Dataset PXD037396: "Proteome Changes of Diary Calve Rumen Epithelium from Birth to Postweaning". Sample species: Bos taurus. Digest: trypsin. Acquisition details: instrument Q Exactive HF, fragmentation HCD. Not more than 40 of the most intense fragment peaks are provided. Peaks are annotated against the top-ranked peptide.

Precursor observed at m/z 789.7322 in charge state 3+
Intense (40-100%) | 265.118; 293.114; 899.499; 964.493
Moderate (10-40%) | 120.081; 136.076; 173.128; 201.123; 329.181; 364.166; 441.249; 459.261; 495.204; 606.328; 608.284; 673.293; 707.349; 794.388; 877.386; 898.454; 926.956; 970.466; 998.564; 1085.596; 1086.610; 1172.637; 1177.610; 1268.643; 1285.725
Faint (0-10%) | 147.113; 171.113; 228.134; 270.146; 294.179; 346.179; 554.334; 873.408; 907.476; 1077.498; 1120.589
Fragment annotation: y1 +K (147.113) | y3 +GC[+57.0215] (364.166) | y4 +M (495.204) | y5 +I (608.284) | y6 +V (707.349) | y7 +S (794.388) | y8 +L (907.476) | y9 +G (964.493) | y11 +GV (1120.589) | y12 +G (1177.610) | b2 +VT (201.123) | b9 (873.408) | b11 +FG (1077.498) | a2 (173.128) | int. GLG (228.134) | immonium F (120.081)
Putative IDs:
  VTPGSTC[+57.0215]AVFGLGGVGLSVIMGC[+57.0215]K | 99%
Chemical formula: C102H171N27O31S3
Monoisotopic mass: 2366.1796 Da
Cleavages seen: 13 of 23
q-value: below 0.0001
From protein: Alcohol dehydrogenase 6 (class V) (ADH6, A0ABI0P400)
Precursor neutral mass: 2366.175 Da
Order taken from the database: V1-T2, P3-V9, F10-G11, G14-V15, G22-C23